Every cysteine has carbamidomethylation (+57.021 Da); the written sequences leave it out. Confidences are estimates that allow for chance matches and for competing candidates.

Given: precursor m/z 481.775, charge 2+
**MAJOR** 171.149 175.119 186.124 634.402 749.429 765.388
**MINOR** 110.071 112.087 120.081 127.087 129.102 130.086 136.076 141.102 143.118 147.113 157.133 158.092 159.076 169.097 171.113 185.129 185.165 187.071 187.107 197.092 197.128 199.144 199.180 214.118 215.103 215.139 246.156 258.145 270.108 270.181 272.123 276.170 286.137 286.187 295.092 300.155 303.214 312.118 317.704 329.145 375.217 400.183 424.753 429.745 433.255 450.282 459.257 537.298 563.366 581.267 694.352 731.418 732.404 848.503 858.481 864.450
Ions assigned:
y6: 749.429
a2: 186.124
y5: 634.402
y1: 175.119
b2: 214.118
y3: 450.282
y4: 563.366
Imm-F: 120.081
AI-CO internal: 157.133
VD-CO internal: 187.107
b3: 329.145
VD internal: 215.103
y6-NH3: 732.404
y7^2: 424.753
y5^2: 317.704
y3-NH3: 433.255
y6^2: 375.217
y7: 848.503
DAI internal: 300.155
y2-NH3: 286.187
FK internal: 276.170
y6-H2O: 731.418
b2-NH3: 197.092
b3-NH3: 312.118
y2: 303.214
y1-NH3: 158.092
b4: 400.183
AI internal: 185.129
DA internal: 187.071
DA-CO internal: 159.076
VDA internal: 286.137
Imm-R-NH3: 112.087
What it could be:
- NVDAIFKR 0.99
Molecular formula: C43H71N13O12; Bond coverage: 7 of 7; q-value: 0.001; Neutral mass: 961.535 Da; Residues whose order the peaks leave open: none

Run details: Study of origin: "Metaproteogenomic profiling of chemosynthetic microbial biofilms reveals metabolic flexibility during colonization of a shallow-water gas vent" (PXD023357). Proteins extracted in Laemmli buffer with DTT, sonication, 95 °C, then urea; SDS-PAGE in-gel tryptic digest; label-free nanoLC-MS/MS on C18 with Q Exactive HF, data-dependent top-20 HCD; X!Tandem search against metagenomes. Experimental condition: organism: microbial mat metagenome (Epsilon- and Gammaproteobacteria); material: filamentous microbial biofilm; setting: shallow-water marine gas vent, about 3 m depth; extract: total protein, Laemmli buffer and urea, in-gel trypsin digest; method: label-free nanoLC-MS/MS, C18, Q Exactive HF, data-dependent acquisition. Cleavage enzyme: trypsin.